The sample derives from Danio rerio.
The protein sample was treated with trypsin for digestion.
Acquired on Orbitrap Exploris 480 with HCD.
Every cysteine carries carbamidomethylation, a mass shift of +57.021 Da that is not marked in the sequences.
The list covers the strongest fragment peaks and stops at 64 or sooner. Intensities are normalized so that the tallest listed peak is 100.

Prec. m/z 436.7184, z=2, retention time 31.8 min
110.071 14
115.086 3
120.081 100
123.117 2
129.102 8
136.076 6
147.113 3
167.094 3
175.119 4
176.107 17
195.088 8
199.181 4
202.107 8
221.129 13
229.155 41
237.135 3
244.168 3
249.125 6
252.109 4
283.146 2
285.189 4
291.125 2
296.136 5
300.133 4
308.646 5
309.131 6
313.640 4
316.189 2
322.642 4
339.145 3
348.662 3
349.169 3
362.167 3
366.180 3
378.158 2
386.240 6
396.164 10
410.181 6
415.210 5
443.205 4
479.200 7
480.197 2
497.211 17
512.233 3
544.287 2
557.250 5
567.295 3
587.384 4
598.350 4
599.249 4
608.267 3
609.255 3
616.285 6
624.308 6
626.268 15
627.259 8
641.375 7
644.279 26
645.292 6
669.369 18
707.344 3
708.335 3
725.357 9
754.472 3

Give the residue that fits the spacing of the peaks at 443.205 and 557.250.
The observed gap, 114.045, agrees with the residue mass of asparagine (N), 114.043.

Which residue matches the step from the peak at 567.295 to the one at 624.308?
Subtraction gives 57.013, which matches the residue mass of glycine (G) (57.021).

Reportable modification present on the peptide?
No, there is none to report.

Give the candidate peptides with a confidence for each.
FTGHNSPL
P(correct): 0.99
Competing matches: none

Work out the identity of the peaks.
  120.081 Imm-F
  229.155 y2
  644.279 b6
  626.268 b6-18
  110.071 Imm-H
  221.129 a2
  396.164 int GHNS
  725.357 y7
  627.259 b6-17
  195.088 int GH
  410.181 int TGHN
  309.131 int GHN
  624.308 y6
  249.125 b2
  616.285 a6
  557.250 b5
  296.136 int TGH
  415.210 a4
  443.205 b4
  322.642 b6^2+
  313.640 b6-18^2+
  252.109 int HN
  707.344 y7-18
  708.335 y7-17
  339.145 int HNS
  167.094 int GH-28
  567.295 y5
  362.167 b7-18^2+
  316.189 y3